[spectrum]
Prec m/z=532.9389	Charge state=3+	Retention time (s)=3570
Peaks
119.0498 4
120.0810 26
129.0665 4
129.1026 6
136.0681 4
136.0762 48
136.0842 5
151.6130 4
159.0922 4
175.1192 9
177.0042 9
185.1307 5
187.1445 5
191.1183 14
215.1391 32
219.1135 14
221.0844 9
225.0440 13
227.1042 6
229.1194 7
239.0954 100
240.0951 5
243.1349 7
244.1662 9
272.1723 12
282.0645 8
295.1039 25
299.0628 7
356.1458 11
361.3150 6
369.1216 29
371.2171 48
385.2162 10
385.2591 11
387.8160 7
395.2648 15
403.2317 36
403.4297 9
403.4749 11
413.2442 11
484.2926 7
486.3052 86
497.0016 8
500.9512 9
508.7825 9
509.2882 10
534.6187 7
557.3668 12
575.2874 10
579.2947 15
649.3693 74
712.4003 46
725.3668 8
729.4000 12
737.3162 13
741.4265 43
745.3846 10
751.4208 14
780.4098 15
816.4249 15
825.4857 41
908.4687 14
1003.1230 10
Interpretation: IADQFLGAMYTLPR at M+1 80%; alternatively IADQ[Deamidated]FLGAMYTLPR 5%
The 1 Da shift has two readings: isotope or deamidation.
Protein: Lysine-specific histone demethylase 1A (KDM1A, O60341); Residues: 825-838; Observed mass: 1595.795 Da (M+1 peak)
What each peak is for the first candidate: {"F immonium": 120.0810, "Y immonium": 136.0762, "y1": 175.1192, "b2": 185.1307, "y2": 272.1723, "y3": 385.2591, "y4": 486.3052, "b5": 575.2874, "y5": 649.3693, "b7": 745.3846, "y6": 780.4098, "b8": 816.4249, "y8": 908.4687}

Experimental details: The sample was sourced from Homo sapiens. The enzyme used for digestion was trypsin. Fragmentation was carried out by HCD.